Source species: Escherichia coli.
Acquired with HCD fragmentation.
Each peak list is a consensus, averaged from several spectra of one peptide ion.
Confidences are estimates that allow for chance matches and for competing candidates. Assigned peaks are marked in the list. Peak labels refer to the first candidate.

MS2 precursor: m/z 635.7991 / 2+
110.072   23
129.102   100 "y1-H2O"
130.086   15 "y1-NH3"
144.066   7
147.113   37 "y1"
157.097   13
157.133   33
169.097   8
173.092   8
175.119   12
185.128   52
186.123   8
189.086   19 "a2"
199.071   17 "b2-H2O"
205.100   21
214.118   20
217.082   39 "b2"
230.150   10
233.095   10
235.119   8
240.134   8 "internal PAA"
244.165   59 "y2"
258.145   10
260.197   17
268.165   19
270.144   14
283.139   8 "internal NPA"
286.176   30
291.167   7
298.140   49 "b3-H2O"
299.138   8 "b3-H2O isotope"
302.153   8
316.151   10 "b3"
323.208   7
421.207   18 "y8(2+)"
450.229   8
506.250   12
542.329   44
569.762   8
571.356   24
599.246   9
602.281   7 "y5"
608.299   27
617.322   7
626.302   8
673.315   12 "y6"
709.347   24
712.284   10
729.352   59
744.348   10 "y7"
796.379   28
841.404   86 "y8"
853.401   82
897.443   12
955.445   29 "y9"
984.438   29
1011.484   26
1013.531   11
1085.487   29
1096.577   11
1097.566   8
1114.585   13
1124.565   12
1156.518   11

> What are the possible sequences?
DTVNPAAQDDPK - 99%

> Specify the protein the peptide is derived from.
NAD(P) transhydrogenase subunit beta (pntB, P0AB67), residues 392 to 403.

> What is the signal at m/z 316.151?
m/z 316.151 is labelled b3, which refers to the first 3 residues (DTV), charge 1+.